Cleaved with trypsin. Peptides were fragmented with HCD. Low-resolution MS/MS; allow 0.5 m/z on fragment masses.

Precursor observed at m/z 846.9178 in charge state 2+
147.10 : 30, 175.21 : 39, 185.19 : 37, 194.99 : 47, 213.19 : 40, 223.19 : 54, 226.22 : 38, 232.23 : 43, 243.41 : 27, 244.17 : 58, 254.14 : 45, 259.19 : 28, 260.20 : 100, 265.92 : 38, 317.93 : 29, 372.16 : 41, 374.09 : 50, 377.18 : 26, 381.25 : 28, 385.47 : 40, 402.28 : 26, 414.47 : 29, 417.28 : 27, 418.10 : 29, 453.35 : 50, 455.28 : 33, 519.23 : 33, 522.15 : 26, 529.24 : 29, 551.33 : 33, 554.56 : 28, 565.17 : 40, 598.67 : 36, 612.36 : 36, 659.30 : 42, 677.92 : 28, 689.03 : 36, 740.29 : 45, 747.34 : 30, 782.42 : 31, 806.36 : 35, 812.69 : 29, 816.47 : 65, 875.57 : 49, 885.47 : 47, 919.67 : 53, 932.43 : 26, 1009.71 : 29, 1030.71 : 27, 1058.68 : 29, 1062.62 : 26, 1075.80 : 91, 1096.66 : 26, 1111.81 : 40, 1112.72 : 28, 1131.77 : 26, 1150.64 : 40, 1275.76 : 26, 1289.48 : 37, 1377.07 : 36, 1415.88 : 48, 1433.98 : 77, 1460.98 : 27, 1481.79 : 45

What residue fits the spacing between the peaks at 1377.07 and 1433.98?
With a residue mass of 57.02, glycine (G) matches the gap of 56.91.

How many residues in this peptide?
16 residues.

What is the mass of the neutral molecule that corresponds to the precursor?
1691.821 Da; that is (m/z − 1.00728) times 2.

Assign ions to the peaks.
y1 +K at 147.10; y6 at 747.34; y8 +TA at 919.67; y10 +GV at 1075.80; y12 +AE at 1275.76; y13 +T at 1377.07; y13^2 at 689.03; y14 +G at 1433.98; b4 at 418.10; b9 at 875.57; y2-NH3 at 243.41; y10-NH3 at 1058.68; a2 at 232.23; b2 or y2 at 260.20

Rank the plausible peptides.
VC[Carbamidomethyl]GTAEGVTALQMDIK (99%)

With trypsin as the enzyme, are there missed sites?
No site was missed.